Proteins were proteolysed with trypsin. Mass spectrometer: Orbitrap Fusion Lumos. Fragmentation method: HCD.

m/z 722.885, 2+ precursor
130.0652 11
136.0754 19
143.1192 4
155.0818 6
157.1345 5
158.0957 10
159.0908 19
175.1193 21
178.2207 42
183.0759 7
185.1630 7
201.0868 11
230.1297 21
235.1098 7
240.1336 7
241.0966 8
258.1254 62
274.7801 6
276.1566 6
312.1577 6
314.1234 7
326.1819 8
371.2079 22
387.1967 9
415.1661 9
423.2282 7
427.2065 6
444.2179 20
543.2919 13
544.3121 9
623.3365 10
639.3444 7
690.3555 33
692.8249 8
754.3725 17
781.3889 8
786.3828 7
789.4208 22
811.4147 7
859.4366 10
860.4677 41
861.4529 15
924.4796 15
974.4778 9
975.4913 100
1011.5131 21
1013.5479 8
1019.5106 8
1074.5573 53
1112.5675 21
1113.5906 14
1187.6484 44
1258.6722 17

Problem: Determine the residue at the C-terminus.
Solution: R, that is, arginine.

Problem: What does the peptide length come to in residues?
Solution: 13 residues long.

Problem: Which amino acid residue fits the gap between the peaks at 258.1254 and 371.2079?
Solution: Gap of 113.0825 observed, consistent with residue mass 113.0841 for leucine or isoleucine (L/I).

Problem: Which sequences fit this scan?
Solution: WALVDAVFVGPDR 99%

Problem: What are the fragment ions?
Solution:
m/z 175.1193: y1
m/z 387.1967: y3
m/z 444.2179: y4
m/z 543.2919: y5
m/z 690.3555: y6
m/z 789.4208: y7
m/z 860.4677: y8
m/z 975.4913: y9
m/z 1074.5573: y10
m/z 1187.6484: y11
m/z 1258.6722: y12
m/z 258.1254: b2
m/z 371.2079: b3
m/z 230.1297: a2
m/z 155.0818: internal GP
m/z 159.0908: imm(W)

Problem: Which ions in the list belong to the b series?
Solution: b2 and b3.